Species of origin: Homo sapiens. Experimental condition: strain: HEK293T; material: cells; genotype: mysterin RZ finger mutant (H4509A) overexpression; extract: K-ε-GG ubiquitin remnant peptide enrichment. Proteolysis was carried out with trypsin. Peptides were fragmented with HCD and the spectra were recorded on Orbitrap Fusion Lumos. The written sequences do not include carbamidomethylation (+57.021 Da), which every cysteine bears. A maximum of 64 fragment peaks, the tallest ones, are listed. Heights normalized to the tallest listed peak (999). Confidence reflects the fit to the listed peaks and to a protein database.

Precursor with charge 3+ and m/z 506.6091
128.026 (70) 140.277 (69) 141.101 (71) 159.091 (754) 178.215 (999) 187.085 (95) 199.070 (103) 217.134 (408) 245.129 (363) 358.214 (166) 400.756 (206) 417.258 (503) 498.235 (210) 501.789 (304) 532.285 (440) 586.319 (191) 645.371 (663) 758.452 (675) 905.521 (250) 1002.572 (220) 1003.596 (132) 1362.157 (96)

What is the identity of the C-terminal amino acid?
Arginine, written R.

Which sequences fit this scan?
1. ESLWPFLIDK(gg)R	99%

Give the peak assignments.
imm W at 159.091, b2-H2O at 199.070, int PF-CO at 217.134, int PF at 245.129, int PFL at 358.214, y2 at 417.258, b4-H2O at 498.235, y7(2+) at 501.789, y3 at 532.285, y8-NH3(2+) at 586.319, y4 at 645.371, y5 at 758.452, y6 at 905.521, y7 at 1002.572